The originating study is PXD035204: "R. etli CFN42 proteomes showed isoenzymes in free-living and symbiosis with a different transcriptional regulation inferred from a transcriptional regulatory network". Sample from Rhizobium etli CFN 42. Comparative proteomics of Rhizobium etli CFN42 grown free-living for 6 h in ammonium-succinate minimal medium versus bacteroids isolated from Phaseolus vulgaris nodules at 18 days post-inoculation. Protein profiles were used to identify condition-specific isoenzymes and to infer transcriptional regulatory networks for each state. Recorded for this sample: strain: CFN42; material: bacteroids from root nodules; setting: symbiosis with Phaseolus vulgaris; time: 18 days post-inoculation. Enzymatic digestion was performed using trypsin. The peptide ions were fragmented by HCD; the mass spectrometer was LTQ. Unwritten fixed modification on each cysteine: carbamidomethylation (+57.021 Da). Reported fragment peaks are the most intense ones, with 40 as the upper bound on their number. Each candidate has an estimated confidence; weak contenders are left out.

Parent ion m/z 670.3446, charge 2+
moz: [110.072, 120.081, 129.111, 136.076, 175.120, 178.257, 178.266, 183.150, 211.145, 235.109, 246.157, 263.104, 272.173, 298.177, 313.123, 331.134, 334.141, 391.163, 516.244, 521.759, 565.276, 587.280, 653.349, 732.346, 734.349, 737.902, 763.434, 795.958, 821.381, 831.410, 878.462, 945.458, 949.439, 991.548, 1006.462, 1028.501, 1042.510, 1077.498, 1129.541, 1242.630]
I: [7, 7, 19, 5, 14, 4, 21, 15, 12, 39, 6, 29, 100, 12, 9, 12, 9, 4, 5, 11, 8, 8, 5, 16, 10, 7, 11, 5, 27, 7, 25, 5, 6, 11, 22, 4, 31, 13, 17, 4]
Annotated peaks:
mz,ion
1042.510,y9
1129.541,y10
732.346,y6
183.150,a2
175.120,y1
298.177,b3
211.145,b2
521.759,y9++
565.276,y10++
831.410,y7
120.081,imm. F
110.072,imm. H
945.458,y8
1242.630,y11
Best candidate: PLSPNVGSEHFR [almost certain]
PTMs: none
Formula: C59H90N18O18
Calculated monoisotopic mass: 1338.6680 Da
Backbone bonds with an ion: 7 of 11
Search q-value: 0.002
Organism: Rhizobium etli
Neutral mass: 1338.675 Da
Peptide ends: one end was not made by the enzyme
Order taken from the database: G7-F11